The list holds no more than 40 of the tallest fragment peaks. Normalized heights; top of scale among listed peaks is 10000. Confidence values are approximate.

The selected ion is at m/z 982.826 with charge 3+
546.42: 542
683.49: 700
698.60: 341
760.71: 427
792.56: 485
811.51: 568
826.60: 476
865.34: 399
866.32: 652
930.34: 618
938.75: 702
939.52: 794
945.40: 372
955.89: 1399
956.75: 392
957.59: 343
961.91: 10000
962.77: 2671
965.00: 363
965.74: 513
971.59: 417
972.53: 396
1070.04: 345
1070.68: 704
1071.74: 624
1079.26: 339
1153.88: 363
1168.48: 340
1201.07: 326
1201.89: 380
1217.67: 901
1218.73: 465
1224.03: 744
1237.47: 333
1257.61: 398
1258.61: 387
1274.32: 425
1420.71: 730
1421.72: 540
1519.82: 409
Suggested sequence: (+229.16)-LNQLQEDM(+15.99)PLVYDW(+31.99)LQHAQATR, 80%
Peak identities: 546.42: y5, 683.49: y6, 811.51: y7, 1257.61: y10, 1420.71: y11, 1519.82: y12, 698.60: b4, 826.60: b5, 1070.68: b7, 1217.67: b8, 1218.73: b8 13C, 1258.61: y10 13C, 1421.72: y11 13C

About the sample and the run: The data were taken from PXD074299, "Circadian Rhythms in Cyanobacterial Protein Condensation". Material from Synechococcus elongatus PCC 7942 = FACHB-805 was analysed. Recorded for this sample: strain: PCC 7942; time: dawn; extract: insoluble pellet fraction. The proteins were cleaved with trypsin. For these measurements the instrument was Orbitrap Fusion Lumos and fragmentation was done by CID. The fragment scans are low resolution (about ±0.5 m/z).